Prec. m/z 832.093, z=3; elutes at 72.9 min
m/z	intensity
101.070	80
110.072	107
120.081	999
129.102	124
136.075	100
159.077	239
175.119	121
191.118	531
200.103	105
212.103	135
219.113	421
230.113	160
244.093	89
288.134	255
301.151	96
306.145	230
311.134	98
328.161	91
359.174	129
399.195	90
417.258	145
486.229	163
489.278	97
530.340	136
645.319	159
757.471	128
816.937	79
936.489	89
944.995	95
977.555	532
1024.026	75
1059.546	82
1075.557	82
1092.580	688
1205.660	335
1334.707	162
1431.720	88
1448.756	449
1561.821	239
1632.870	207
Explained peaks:
175.119: y1
417.258: y3
530.340: y4
757.471: y6
977.555: y8
489.278: y8 2+
1092.580: y9
1205.660: y10
1334.707: y11
1448.756: y12
1561.821: y13
1632.870: y14
816.937: y14 2+
944.995: y16 2+
1024.026: y18 2+
1059.546: y19 2+
219.113: b2
306.145: b3
1075.557: y9-NH3
1431.720: y12-NH3
936.489: y16-NH3 2+
288.134: b3-H2O
359.174: b4-H2O
191.118: a2
159.077: internal AS
200.103: internal AQ
212.103: internal ASA-H2O
230.113: internal ASA
244.093: internal NE
301.151: internal ASAA
328.161: internal AQQ
101.070: imm. Q
120.081: imm. F
136.075: imm. Y
Candidate: FASAASAQQAINELN(+0.98)GYNILNKR (firm)
Mods: deamidation on N15; Molecular formula: C108H172N32O36; Theoretical neutral mass: 2493.2612 Da; Intensity explained: 91%; Cleavages seen: 16 of 22; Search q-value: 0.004; Neutral mass: 2493.257 Da

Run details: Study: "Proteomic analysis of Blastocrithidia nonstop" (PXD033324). Proteomic analysis of the trypanosomatid Blastocrithidia nonstop (strain p57), which uses an unusual genetic code, was carried out to confirm that in-frame stop codons are translated. there are no comparison groups. Recorded for this sample: organism: Blastocrithidia nonstop; strain: p57; material: cells; extract: tryptic peptides (FASP). Proteins were proteolysed with trypsin. Measured on LTQ Orbitrap Elite (HCD).